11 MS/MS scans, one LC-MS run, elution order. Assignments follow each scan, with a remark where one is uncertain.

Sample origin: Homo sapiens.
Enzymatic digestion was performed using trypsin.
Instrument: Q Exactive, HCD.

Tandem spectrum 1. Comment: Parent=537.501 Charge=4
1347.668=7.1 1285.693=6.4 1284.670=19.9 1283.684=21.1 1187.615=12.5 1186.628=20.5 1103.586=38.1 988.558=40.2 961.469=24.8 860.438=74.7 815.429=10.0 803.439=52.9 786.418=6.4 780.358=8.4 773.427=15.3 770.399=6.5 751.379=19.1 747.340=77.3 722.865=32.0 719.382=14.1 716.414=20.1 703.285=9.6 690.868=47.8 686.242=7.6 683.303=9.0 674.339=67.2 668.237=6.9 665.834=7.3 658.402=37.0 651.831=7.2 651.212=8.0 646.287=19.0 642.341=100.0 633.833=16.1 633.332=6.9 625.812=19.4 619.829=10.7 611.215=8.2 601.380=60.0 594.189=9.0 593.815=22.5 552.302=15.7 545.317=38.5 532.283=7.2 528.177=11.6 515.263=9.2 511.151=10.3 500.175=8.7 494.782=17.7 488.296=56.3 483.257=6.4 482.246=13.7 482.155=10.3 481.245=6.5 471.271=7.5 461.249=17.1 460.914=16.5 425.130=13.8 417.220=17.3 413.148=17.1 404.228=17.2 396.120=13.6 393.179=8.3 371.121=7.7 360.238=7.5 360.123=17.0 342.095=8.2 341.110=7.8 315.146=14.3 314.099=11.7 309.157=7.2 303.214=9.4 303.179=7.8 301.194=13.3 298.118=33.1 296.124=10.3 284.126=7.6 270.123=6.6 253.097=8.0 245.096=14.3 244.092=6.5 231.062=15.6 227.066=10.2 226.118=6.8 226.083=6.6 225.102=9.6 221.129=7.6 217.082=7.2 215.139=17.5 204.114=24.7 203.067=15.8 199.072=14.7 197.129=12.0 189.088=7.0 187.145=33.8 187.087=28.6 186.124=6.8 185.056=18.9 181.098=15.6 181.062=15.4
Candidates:
* WQDDTGPPM(+15.99)DK(+57.02)SDLGQKR: 0.90
Formula: C89H139N27O33S; Cleavages seen: 12 of 17; Taxon: Homo sapiens
Interpreted peaks: b2-NH3 298.12 | y5++ 301.19 | y2 303.21 | b2 315.15 | int PM(+15.99)D 360.12 | b3-NH3 413.15 | y4-NH3 471.27 | y12+++ 482.25 | y4 488.30 | y8++ 494.78 | b4-NH3 528.18 | y9++ 552.30 | y10-CH4SO++ 593.82 | y5 601.38 | y10++ 625.81 | y11-CH4SO++ 642.34 | y11++ 674.34 | b6-NH3 686.24 | y12-CH4SO++ 690.87 | y6 716.41 | y13-CH4SO++ 719.38 | y12++ 722.87 | y13++ 751.38 | y7-NH3 786.42 | y7 803.44 | y8 988.56 | y9 1103.59 | y10-CH4SO 1186.63 | y11 1347.67

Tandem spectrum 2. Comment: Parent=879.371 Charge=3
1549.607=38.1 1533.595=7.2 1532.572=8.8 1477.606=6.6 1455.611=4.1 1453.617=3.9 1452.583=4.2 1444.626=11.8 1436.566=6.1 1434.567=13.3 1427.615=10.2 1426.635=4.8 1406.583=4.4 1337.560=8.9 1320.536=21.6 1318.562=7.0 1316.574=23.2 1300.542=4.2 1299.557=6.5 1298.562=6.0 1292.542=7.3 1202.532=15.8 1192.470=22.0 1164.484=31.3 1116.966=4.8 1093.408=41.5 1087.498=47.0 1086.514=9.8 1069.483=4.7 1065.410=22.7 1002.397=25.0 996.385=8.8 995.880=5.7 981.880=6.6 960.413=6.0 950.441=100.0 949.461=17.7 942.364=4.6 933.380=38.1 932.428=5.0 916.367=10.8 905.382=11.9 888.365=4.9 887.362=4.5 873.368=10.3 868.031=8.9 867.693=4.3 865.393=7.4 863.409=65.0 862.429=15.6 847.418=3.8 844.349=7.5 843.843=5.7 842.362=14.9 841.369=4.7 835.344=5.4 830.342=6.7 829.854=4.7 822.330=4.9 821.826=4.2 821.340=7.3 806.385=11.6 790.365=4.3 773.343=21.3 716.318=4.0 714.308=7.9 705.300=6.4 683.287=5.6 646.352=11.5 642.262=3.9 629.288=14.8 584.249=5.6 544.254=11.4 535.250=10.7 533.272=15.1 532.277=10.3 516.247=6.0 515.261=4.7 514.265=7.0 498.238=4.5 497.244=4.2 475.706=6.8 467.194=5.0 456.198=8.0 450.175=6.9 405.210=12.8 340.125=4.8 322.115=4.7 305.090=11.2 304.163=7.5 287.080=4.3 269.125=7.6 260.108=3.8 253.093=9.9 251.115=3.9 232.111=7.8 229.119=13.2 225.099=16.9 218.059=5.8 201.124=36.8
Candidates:
* DLERDSGC(+57.02)C(+57.02)VQNDHSGC(+57.02)IQTQ(+0.98)R: 0.98
Formula: C100H162N36O42S3; Cleavages seen: 18 of 21; Taxon: Homo sapiens
Interpreted peaks: a2 201.12 | int GC(+57.02) 218.06 | int HS 225.10 | b2 229.12 | int C(+57.02)V-CO 232.11 | int DH 253.09 | int C(+57.02)V 260.11 | int SGC(+57.02)-H2O 287.08 | y2 304.16 | int SGC(+57.02) 305.09 | int DHS-H2O 322.12 | int DHS 340.13 | y3 405.21 | b8++ 467.19 | b4-NH3 497.24 | b4 514.27 | y4-H2O 515.26 | y4-NH3 516.25 | y4 533.27 | y9-H2O++ 535.25 | y9++ 544.25 | b5 629.29 | y5 646.35 | y12-NH3++ 714.31 | b6 716.32 | b7 773.34 | y6 806.39 | b14++ 843.84 | b14++ isotope 844.35 | y7 863.41 | p-H2O+++ 873.37 | b15++ 887.36 | a8 905.38 | y8-H2O 932.43 | b8 933.38 | y8 950.44 | b17++ 995.88 | b17++ isotope 996.39 | a9 1065.41 | y9-H2O 1069.48 | y9 1087.50 | b9 1093.41 | a10 1164.48 | b10 1192.47 | y10 1202.53 | a11 1292.54 | y11-H2O 1298.56 | y11-NH3 1299.56 | y11 1316.57 | b11 1320.54 | a12 1406.58 | y12-H2O 1426.64 | y12-NH3 1427.62 | b12 1434.57 | y12 1444.63 | b13-NH3 1532.57 | b13 1549.61

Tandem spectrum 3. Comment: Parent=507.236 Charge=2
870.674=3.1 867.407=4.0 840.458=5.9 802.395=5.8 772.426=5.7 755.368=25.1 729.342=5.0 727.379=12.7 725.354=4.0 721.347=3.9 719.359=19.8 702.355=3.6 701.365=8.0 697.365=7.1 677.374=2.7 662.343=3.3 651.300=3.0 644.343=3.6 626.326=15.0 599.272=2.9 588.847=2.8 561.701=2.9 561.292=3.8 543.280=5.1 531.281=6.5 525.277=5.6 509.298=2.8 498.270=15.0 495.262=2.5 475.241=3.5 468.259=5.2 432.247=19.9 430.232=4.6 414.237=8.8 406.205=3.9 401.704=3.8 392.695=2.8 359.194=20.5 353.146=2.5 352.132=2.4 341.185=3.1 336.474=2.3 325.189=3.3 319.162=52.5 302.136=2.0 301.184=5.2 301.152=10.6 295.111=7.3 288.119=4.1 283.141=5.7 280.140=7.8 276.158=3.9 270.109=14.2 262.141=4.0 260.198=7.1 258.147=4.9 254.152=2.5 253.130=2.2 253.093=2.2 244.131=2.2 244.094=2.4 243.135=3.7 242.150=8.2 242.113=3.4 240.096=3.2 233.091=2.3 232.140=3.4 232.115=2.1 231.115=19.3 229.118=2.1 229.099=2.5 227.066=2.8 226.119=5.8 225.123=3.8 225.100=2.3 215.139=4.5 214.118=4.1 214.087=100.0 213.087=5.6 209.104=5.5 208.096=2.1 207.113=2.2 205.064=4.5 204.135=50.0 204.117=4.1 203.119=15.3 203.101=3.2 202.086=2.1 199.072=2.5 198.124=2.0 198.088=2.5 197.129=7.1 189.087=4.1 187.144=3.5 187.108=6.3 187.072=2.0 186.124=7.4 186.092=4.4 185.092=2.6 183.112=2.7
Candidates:
* FM(+15.99)GTELN(+0.98)GK: 0.99
Formula: C43H68N10O16S; Cleavages seen: 6 of 8; Taxon: Homo sapiens
Interpreted peaks: y2-H2O 186.12 | y2-NH3 187.11 | y2 204.14 | b2-CH4SO 231.12 | b2-CH4SO isotope 232.12 | int GTE-H2O 270.11 | int GTE 288.12 | b2 295.11 | y3-H2O 301.15 | y3-NH3 302.14 | y3 319.16 | b3 352.13 | y4-H2O 414.24 | y4 432.25 | y5-H2O 543.28 | y5 561.29 | y6 662.34 | y7 719.36 | y8-CH4SO 802.40

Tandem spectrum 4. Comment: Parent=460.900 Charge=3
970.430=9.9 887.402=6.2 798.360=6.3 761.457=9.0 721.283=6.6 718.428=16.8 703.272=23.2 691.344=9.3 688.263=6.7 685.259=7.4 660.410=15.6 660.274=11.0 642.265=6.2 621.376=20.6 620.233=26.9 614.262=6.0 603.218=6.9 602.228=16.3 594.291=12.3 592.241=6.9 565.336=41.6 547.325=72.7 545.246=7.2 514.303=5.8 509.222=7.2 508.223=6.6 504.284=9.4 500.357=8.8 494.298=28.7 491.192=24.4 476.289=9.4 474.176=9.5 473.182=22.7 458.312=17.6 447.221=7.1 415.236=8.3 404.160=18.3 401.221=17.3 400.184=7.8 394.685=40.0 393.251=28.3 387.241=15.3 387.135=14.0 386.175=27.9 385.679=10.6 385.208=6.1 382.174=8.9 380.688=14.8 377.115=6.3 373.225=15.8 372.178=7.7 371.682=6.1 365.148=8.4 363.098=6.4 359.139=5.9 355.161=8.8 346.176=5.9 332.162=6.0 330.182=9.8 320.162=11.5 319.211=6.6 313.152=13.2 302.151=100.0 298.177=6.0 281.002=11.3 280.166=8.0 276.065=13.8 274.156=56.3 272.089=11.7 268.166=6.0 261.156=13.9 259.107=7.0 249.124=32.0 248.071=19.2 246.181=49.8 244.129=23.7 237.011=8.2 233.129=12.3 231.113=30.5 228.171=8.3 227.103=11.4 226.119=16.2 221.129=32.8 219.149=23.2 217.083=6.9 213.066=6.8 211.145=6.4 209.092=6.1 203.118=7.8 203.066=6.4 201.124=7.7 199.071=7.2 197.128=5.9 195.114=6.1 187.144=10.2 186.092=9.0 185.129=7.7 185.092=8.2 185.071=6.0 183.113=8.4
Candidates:
* KDC(+57.02)SET(-18.01)LATFVK: 0.65
Interpreted peaks: y3++ 197.13 | b2-H2O 226.12 | b2-NH3 227.10 | y2-H2O 228.17 | b2 244.13 | y2 246.18 | int T(-18.01)LA 268.17 | int ATF-H2O 302.15 | int ATF 320.16 | int DC(+57.02)S 363.10 | int C(+57.02)SE 377.12 | b3-NH3 387.14 | y3 393.25 | b3 404.16 | b4-H2O 473.18 | y4-H2O 476.29 | b4 491.19 | y4 494.30 | y5-H2O 547.33 | y5 565.34 | a5 592.24 | b5-H2O 602.23 | b5 620.23 | y6-H2O 660.41 | b6-H2O 685.26 | b6 703.27 | y7 761.46 | b8 887.40 | b9-H2O 970.43

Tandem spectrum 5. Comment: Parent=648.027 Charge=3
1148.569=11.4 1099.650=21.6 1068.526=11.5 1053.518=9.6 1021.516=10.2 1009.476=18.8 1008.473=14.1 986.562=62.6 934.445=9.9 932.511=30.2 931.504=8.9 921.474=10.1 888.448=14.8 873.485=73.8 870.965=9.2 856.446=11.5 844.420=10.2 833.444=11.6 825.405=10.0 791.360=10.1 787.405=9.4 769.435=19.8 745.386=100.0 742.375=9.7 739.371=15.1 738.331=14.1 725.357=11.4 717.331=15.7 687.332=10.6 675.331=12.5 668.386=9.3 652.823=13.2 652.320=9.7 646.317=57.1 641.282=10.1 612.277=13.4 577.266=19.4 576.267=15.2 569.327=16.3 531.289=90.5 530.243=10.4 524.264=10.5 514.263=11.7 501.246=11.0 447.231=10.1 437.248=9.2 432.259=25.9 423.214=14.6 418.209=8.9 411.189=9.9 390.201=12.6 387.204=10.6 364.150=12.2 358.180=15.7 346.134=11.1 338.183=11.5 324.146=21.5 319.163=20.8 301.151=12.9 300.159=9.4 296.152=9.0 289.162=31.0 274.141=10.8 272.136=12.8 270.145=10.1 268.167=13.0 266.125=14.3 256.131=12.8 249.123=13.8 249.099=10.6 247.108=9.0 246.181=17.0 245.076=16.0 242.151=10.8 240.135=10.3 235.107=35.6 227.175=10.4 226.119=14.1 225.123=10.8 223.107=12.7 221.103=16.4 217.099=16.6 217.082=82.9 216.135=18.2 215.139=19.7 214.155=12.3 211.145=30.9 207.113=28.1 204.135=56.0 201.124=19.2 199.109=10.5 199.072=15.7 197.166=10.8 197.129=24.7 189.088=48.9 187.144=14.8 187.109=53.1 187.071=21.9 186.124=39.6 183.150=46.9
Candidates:
* K(+57.02)QLADETLLKVDLENR: 0.50
* (+57.02)-KQLADETLLKVDLENR: 0.20
* KQLAD(+57.02)ETLLKVDLENR: 0.10
* KQLADE(+57.02)TLLKVDLENR: 0.05
Positional isomers that this scan does not fully resolve.
Taxon: Homo sapiens
Interpreted peaks under the best match: y2-NH3 272.14 | y2 289.16 | int LAD 300.16 | y3 418.21 | y7++ 437.25 | y4-NH3 514.26 | y4 531.29 | y5 646.32 | b6-NH3 725.36 | b6 742.38 | y6 745.39 | b7-H2O 825.41 | y7-NH3 856.45 | y7 873.49 | y8 986.56 | y9 1099.65

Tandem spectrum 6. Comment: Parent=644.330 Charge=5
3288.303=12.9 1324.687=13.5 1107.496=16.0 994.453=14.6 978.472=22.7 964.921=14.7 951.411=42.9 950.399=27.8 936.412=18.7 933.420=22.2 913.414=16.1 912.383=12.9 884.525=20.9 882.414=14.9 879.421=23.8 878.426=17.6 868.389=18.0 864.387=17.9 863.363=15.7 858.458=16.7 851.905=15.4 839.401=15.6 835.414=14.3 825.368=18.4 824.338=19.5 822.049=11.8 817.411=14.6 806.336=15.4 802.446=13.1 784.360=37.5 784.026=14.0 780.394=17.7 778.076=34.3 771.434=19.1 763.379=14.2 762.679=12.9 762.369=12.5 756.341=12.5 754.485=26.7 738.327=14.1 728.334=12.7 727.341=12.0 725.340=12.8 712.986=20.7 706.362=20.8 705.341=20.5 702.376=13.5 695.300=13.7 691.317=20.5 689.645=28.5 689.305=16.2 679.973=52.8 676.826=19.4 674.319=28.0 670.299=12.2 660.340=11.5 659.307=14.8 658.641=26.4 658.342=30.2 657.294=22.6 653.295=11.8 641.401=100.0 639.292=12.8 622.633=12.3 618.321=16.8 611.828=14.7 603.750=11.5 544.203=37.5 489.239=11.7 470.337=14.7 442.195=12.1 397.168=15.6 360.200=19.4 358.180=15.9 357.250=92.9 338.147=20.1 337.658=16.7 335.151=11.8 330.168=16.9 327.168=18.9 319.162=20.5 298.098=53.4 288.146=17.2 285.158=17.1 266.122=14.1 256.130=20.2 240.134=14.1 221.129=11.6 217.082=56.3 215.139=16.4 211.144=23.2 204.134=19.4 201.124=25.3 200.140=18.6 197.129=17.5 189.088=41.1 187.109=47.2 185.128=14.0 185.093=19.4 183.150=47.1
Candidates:
* HC(+57.02)VM(+15.99)IATAGDRTEEFHGHAVNLLGNLPLK selected as M+1: 0.95
Formula: C139H222N42O42S2; Cleavages seen: 15 of 28; Taxon: Homo sapiens
Interpreted peaks: int AVN 285.16 | b2 298.10 | y3 357.25 | int VM(+15.99)I 360.20 | b3 397.17 | y4 470.34 | b4 544.20 | y6 641.40 | b5 657.29 | b18+++ 689.31 | b18+++ isotope 689.65 | b19+++ 712.99 | b6 728.33 | y7 754.49 | b21+++ 784.03 | b21+++ isotope 784.36 | b24+++ 878.43 | b16++ 936.41 | b17++ 964.92

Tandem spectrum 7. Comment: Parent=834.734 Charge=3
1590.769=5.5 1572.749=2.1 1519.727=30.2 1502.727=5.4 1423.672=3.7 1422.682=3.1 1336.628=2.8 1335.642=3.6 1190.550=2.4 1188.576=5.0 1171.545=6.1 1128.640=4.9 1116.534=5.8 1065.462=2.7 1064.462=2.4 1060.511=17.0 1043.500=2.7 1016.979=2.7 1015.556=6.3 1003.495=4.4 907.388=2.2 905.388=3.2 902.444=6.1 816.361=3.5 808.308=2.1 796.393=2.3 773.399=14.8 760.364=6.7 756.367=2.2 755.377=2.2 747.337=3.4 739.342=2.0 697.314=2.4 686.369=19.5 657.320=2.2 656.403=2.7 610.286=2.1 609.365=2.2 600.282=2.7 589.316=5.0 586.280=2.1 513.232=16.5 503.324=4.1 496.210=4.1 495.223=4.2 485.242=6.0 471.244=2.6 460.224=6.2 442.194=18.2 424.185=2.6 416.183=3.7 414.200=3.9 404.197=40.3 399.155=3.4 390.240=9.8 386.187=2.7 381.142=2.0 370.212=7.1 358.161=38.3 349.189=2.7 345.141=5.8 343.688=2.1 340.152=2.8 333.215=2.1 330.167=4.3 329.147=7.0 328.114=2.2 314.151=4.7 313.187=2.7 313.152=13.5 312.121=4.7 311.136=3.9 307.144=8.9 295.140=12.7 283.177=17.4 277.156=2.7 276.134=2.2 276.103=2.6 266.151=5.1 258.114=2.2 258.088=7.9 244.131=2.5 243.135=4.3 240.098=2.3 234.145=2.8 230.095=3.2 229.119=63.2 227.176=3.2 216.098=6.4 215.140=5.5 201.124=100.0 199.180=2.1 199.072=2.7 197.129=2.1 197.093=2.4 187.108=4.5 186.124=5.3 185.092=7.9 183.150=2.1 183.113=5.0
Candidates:
* DLELPSQEAPSFQGTESPK(+57.02)PC(+57.02)K: 0.90
Formula: C107H168N28O39S; Cleavages seen: 17 of 21; Taxon: Homo sapiens
Interpreted peaks: int PS 185.09 | a2 201.12 | int LE-CO 215.14 | int SQ 216.10 | b2 229.12 | int LE 243.14 | int FQ 276.13 | int PK(+57.02) 283.18 | int PSQ-H2O 295.14 | y2 307.14 | int QEA-H2O 311.14 | int PSQ 313.15 | int QEA 329.15 | a3 330.17 | b3-H2O 340.15 | y5++ 343.69 | int SQE 345.14 | b3 358.16 | int SPK(+57.02) 370.21 | y3-H2O 386.19 | y3 404.20 | int SQEA 416.18 | int PSQE 442.19 | int PSFQ 460.22 | b4 471.24 | int PSQEA 513.23 | y10-NH3++ 586.28 | y4 589.32 | int PSQEAP 610.29 | y5 686.37 | y6-NH3 756.37 | y13++ 760.36 | y6 773.40 | y21+++ 796.39 | y7 902.44 | y8 1003.50 | y9-NH3 1043.50 | y9 1060.51 | y10-NH3 1171.55 | y10 1188.58 | y11 1335.64 | y12 1422.68 | y13 1519.73 | y14-H2O 1572.75 | y14 1590.77

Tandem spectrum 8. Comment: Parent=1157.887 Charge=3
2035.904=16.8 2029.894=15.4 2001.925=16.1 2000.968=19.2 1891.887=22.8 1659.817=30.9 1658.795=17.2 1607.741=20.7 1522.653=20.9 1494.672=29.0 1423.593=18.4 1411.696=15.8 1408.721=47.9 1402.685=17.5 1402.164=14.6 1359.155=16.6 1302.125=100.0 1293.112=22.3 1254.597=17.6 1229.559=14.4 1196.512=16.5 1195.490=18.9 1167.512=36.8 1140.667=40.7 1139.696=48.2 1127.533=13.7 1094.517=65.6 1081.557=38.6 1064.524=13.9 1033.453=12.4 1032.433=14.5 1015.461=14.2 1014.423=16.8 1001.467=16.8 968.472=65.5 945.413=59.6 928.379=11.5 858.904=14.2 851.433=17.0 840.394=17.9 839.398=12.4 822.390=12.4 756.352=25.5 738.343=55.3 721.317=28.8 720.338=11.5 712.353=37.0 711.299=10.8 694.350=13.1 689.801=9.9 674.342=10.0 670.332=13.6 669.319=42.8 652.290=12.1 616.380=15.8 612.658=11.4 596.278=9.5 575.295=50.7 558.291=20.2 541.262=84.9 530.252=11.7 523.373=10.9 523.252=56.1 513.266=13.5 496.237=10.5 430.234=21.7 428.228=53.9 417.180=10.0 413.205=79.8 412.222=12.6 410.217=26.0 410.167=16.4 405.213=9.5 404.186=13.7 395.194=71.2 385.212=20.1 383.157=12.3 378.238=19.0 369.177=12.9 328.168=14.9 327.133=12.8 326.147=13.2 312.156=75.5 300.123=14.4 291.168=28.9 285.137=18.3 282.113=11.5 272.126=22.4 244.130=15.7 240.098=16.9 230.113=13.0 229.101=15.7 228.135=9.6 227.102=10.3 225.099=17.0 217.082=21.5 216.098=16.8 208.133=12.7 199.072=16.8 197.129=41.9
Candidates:
* (+26.02)-LGDTQQSIPGNEERFDSYPMVLGAQHFHSGK: 0.90
Cleavages seen: 15 of 30; Taxon: Homo sapiens
Interpreted peaks: b2 197.13 | int DT-H2O 199.07 | int QS 216.10 | int DT 217.08 | int HS 225.10 | int PM 229.10 | int TQ 230.11 | int HF 285.14 | y3 291.17 | b3 312.16 | int PMV 328.17 | a4 385.21 | b4-H2O 395.19 | y4-H2O 410.22 | b4 413.21 | y4 428.23 | a5 513.27 | b5-H2O 523.25 | b5 541.26 | y5 575.30 | b6-NH3 652.29 | b6 669.32 | y6-H2O 694.35 | y6 712.35 | b7-H2O 738.34 | b7 756.35 | y7-H2O 822.39 | b8-H2O 851.43 | y9 968.47 | y10-NH3 1064.52 | y10 1081.56 | y19-H2O++ 1094.52 | y23-H2O++ 1293.11 | y23++ 1302.13 | y25++ 1402.16 | y13 1408.72 | y15 1658.80

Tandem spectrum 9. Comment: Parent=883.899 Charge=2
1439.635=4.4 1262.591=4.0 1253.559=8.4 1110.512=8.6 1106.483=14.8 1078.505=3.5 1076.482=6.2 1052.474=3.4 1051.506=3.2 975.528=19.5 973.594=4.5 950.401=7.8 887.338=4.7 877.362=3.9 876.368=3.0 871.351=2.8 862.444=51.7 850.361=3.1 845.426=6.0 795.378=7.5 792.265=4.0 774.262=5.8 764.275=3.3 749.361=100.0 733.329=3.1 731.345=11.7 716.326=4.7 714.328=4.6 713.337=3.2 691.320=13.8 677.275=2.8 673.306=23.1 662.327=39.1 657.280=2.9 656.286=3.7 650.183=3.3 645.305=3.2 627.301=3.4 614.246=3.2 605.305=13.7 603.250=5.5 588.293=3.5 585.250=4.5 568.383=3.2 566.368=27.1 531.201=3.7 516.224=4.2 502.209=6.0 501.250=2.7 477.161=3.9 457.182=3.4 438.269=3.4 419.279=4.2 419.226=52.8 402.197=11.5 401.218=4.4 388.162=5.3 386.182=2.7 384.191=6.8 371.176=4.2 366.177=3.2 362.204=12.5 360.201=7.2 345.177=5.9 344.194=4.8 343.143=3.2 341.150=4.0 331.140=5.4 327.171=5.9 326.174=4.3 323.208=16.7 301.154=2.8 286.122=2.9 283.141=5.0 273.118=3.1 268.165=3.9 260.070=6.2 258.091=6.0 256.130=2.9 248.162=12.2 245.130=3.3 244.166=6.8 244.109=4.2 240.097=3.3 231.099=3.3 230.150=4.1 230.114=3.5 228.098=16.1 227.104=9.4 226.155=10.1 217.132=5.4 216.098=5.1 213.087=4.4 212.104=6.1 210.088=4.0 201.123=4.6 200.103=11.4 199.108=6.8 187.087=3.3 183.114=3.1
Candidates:
* GAAQWFGVSGDW(+15.99)EGQR: 0.40
Interpreted peaks: b3 200.10 | y3 360.20 | y9-H2O++ 516.22 | y5-H2O 673.31 | y5 691.32 | y8 950.40 | b11 1076.48 | y10 1106.48 | y11 1253.56 | y12 1439.64

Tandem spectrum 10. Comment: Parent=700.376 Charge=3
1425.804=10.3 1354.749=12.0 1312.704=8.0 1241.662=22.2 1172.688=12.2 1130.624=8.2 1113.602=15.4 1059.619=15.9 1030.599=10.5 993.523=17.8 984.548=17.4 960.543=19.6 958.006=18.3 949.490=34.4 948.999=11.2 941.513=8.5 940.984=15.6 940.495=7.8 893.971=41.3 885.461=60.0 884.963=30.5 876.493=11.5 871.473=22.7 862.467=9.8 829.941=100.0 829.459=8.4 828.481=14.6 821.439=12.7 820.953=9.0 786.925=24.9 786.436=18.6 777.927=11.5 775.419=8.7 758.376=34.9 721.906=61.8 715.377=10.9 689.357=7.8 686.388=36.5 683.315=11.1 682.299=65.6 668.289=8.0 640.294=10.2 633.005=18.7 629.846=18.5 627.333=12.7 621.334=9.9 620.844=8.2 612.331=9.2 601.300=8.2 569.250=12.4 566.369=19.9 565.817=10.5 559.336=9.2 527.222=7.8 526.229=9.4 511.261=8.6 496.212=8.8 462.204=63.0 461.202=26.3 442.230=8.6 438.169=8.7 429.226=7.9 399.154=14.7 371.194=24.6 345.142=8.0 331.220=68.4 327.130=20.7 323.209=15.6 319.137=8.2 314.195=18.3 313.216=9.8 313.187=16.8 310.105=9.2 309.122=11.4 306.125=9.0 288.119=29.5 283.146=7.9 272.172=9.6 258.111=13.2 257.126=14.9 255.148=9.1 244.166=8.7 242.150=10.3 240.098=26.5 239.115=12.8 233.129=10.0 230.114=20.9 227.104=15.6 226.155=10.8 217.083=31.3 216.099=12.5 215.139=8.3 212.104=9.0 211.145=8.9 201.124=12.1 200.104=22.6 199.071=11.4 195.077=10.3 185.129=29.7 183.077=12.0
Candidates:
* LAQQSQ(+0.98)ALQELISELDRR: 0.80
* LAQQ(+0.98)SQALQELISELDRR: 0.15
Positional isomers that this scan does not fully resolve.
Taxon: Homo sapiens
Interpreted peaks under the best match: b2 185.13 | int SQ(+0.98)-H2O 199.07 | int AQ 200.10 | int IS 201.12 | int QS 216.10 | int SQ(+0.98) 217.08 | int QE-CO 230.11 | int QE-H2O 240.10 | int LQ 242.15 | int QQ 257.13 | int QE 258.11 | int SQ(+0.98)A 288.12 | b3 313.19 | y2-NH3 314.20 | int QSQ(+0.98)-H2O 327.13 | y2 331.22 | int QSQ(+0.98) 345.14 | int LQE 371.19 | y3-NH3 429.23 | int Q(+0.98)ALQ 442.23 | b5-NH3 511.26 | y4 559.34 | y9++ 565.82 | y10-H2O++ 620.84 | y10-NH3++ 621.33 | y10++ 629.85 | b6-NH3 640.29 | y11++ 686.39 | y12++ 721.91 | y6-NH3 758.38 | y6 775.42 | y13-NH3++ 777.93 | y13++ 786.44 | y14-H2O++ 820.95 | y14-NH3++ 821.44 | y14++ 829.94 | y7-NH3 871.47 | y15-H2O++ 884.96 | y15-NH3++ 885.46 | y15++ 893.97 | y16-H2O++ 949.00 | y16-NH3++ 949.49 | y16++ 958.01 | y8-NH3 984.55 | y17++ 993.52 | y9-NH3 1113.60 | y9 1130.62 | y10-NH3 1241.66 | y11-NH3 1354.75

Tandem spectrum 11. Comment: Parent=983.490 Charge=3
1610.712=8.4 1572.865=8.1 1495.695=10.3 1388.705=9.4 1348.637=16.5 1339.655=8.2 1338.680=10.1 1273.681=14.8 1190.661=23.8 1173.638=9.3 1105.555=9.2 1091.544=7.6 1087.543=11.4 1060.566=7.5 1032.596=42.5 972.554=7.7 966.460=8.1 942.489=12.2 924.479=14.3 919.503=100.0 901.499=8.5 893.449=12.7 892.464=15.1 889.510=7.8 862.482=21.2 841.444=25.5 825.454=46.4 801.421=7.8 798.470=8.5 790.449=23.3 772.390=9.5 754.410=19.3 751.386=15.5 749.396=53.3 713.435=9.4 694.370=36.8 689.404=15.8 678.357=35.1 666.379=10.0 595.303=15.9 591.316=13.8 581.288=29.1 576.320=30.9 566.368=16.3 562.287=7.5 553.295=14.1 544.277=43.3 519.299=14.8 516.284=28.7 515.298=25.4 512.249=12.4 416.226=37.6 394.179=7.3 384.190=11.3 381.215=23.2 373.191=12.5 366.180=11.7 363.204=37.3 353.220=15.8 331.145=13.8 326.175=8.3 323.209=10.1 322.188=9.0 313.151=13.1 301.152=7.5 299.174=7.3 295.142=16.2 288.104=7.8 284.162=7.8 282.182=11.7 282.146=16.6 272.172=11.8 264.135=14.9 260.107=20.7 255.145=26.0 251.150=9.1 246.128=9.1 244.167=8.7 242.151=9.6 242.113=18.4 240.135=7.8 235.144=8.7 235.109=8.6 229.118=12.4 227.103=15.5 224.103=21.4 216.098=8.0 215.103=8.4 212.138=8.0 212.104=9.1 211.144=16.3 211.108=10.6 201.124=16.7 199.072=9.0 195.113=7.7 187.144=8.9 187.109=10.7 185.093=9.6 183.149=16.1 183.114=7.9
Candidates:
* VC(+57.02)LAHLFTYQDFDM(+15.99)GTLGLAYVGSPR selected as M+1: 0.90
Formula: C133H199N33O39S2; Cleavages seen: 18 of 25; Taxon: Homo sapiens
Interpreted peaks: int SP 185.09 | int GSP-H2O 224.10 | int AY 235.11 | int GSP 242.11 | int GLA 242.15 | int HL 251.15 | y2-NH3 255.15 | b2 260.11 | y2 272.17 | b5-H2O++ 282.15 | int LAH 322.19 | b3 373.19 | y4 416.23 | y5 515.30 | b9-H2O++ 544.28 | a5 553.30 | b5 581.29 | a6 666.38 | y6 678.36 | b6 694.37 | y7 749.40 | b7 841.44 | y8 862.48 | y9-H2O 901.50 | y9 919.50 | b8-H2O 924.48 | b8 942.49 | y10 1032.60 | b9-H2O 1087.54 | b9 1105.56 | y12-NH3 1173.64 | y12 1190.66 | b11 1348.64 | b12 1495.70